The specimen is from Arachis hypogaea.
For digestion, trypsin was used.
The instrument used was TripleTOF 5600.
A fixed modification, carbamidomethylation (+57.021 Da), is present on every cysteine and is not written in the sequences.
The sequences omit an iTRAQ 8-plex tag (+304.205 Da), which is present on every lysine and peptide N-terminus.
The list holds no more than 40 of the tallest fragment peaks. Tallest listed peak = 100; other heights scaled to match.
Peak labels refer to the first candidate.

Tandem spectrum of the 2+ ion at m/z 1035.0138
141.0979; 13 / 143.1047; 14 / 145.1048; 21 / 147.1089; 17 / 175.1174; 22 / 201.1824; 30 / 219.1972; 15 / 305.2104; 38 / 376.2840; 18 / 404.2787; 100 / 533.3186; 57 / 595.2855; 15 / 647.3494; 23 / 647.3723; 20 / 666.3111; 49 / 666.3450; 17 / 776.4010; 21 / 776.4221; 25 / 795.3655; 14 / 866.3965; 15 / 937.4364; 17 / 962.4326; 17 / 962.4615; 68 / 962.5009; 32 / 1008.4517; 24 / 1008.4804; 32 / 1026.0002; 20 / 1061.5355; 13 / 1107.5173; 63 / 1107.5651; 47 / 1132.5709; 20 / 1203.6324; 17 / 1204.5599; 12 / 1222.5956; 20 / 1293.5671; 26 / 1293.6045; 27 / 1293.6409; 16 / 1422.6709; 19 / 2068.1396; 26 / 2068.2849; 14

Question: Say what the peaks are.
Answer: 404.2787 b1+, 962.4615 b6+, 533.3186 b2+, 666.3111 y6+, 1107.5651 y11+, 305.2104 tag ion, 1008.4804 y10+, 1293.6045 y13+, 175.1174 y1+, 776.4010 b4+, 1026.0002 prec-H2O++, 647.3723 b3+, 1132.5709 b8+, 1422.6709 y14+, 376.2840 a1+, 1203.6324 b9+, 937.4364 y9+, 866.3965 y8+, 595.2855 y5+, 795.3655 y7+, 1061.5355 b7+, 1204.5599 y12-H2O+

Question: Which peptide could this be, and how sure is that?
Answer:
- VENEADVAAAEAAGYER	confident

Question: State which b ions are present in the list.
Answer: b1, b2, b3, b4, b6, b7, b8 and b9.

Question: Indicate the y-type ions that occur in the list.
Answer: y1, y5, y6, y7, y8, y9, y10, y11, y13 and y14.

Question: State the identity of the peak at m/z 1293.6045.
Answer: At m/z 1293.6045: y13+, corresponding to the last 13 residues (ADVAAAEAAGYER), charge 1+.